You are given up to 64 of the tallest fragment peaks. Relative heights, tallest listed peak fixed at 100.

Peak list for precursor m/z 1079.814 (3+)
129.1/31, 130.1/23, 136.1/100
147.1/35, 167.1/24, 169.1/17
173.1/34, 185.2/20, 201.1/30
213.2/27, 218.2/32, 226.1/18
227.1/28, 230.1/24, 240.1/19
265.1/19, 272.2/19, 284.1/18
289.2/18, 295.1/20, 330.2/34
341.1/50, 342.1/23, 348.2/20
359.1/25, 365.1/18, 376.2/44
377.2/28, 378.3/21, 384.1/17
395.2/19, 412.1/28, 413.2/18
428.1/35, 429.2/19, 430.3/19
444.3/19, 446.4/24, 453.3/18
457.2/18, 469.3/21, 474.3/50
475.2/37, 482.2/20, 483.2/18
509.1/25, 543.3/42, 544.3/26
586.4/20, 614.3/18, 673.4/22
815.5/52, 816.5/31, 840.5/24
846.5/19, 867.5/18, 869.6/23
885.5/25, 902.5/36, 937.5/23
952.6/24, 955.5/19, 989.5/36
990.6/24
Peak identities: none
Top candidate: unassigned
Neutral mass: 3236.420 Da

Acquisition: The biological source of the sample is Mus musculus. The peptides were measured on Orbitrap Fusion Lumos. Fragments were measured at unit resolution, so match them within 0.5 m/z.